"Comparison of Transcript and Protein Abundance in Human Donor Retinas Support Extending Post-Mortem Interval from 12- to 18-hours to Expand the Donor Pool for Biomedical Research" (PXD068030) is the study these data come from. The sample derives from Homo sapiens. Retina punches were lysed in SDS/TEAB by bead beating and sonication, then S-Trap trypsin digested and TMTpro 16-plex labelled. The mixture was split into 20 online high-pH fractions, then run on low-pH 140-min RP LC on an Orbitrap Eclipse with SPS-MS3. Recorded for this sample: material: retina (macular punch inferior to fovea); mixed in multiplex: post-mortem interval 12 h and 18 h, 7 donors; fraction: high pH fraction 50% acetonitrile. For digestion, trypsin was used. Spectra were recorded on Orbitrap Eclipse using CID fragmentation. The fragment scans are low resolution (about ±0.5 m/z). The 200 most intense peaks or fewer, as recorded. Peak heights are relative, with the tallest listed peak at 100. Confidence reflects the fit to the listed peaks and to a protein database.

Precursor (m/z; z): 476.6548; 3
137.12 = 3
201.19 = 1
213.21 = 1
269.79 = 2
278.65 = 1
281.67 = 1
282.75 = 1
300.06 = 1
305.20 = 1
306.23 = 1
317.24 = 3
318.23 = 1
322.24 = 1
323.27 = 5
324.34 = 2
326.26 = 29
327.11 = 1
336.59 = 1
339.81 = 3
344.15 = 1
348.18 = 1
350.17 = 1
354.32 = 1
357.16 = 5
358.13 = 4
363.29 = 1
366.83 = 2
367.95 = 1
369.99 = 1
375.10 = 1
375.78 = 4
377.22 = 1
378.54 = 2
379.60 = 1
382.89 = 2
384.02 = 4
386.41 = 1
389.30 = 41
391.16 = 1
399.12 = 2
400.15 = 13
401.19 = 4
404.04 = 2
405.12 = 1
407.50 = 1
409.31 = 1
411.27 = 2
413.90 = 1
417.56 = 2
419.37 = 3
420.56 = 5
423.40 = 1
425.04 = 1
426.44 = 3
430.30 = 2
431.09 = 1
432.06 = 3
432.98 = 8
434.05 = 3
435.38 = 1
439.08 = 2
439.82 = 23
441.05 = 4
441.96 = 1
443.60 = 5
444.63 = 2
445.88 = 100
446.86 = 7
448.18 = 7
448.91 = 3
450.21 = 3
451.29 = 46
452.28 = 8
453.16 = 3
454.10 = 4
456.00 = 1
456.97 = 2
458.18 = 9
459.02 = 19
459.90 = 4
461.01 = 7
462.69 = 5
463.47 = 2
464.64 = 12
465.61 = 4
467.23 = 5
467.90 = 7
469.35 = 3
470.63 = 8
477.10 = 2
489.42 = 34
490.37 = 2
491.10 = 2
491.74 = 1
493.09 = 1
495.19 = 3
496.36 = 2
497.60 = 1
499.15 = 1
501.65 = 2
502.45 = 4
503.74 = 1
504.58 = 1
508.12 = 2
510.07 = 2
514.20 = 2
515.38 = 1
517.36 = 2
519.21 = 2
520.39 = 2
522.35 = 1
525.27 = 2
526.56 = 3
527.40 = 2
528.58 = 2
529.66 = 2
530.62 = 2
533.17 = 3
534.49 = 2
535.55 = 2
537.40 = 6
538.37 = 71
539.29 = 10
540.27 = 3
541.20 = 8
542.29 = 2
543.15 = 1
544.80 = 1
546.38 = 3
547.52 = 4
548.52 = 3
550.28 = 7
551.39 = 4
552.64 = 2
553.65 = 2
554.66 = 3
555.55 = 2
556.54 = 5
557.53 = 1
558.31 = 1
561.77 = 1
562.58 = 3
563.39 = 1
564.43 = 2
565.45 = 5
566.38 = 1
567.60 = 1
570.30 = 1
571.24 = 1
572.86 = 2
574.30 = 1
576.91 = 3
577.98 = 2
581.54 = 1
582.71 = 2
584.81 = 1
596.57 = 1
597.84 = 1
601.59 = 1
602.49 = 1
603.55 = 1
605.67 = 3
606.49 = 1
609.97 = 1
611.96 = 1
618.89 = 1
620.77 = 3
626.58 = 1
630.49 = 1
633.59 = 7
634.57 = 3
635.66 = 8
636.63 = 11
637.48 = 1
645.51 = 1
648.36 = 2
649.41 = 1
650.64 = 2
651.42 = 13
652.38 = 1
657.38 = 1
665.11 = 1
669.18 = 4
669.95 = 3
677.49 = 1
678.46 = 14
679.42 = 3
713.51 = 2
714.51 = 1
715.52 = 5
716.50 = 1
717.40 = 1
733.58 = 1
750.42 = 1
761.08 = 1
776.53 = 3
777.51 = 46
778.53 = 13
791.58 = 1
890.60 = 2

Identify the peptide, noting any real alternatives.
#1 (+304.21)-IFLVISK(+304.21): confident, 99%

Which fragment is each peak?
445.88	b5^2
538.37	y2
451.29	y1
777.51	b4
389.30	b4^2
489.42	b6^2
326.26	y3^2
678.46	b3
651.42	y3
778.53	b4 iso1
539.29	y2 iso1
470.63	precursor-H2O^3
452.28	y1 iso1
537.40	a2
565.45	b2
679.42	b3 iso1
652.38	y3 iso1
566.38	b2 iso1

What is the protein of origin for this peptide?
RNA-binding protein 45 (RBM45, Q8IUH3), residues 28 to 34.

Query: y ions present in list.
y1, y2 and y3.